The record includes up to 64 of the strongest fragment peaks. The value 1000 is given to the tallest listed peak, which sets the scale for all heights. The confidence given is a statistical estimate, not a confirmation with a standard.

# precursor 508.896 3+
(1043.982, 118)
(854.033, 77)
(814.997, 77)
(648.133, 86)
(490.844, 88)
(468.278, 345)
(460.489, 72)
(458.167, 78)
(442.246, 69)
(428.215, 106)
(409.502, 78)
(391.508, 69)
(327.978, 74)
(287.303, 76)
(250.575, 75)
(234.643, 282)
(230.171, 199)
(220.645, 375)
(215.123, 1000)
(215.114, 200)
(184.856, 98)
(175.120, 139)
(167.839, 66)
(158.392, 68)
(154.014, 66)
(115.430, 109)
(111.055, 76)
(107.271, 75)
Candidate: (tmt)-THM(ox)SGSC(cam)TQDR [0.60]
Observed mass: 1523.666 Da
What each peak is: 175.120: y1, 230.171: cleaved tag, 234.643: b2 2+, 468.278: b2

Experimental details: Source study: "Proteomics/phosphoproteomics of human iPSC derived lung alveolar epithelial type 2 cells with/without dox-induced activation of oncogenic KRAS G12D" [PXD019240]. Species: Homo sapiens. Proteolytic enzyme: trypsin. MS/MS acquired on Q Exactive HF-X. Fragment m/z values are singly charged equivalents where a charge could be assigned, and as recorded otherwise.